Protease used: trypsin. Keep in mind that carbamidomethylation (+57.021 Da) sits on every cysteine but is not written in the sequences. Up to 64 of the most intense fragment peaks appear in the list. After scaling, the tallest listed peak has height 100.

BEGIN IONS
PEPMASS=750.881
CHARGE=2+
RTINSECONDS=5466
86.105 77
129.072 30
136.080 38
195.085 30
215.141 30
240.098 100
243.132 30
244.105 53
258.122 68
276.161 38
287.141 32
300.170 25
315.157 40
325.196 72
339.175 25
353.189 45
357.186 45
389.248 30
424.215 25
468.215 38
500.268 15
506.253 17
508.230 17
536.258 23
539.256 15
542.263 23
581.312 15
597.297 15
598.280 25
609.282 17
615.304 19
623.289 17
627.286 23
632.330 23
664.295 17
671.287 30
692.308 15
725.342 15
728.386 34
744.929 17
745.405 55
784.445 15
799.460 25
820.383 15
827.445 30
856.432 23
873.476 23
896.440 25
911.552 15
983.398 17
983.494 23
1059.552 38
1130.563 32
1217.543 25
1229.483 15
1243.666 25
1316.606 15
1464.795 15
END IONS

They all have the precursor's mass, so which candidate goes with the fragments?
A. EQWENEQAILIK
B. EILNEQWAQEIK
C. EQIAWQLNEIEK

The answer is C, EQIAWQLNEIEK. b and y ion matches: 1 for A, 2 for B and 9 for C.

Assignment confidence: confident
Explained peaks: y2 at 276.16 | y3 at 389.25 | y5 at 632.33 | y6 at 745.41 | y7 at 873.48 | y8 at 1059.55 | y9 at 1130.56 | y10 at 1243.67 | b8 at 983.49 | y4-H2O at 500.27 | y5-NH3 at 615.30 | y6-NH3 at 728.39 | y7-NH3 at 856.43 | b2-H2O at 240.10 | b3-H2O at 353.19 | b4-H2O at 424.22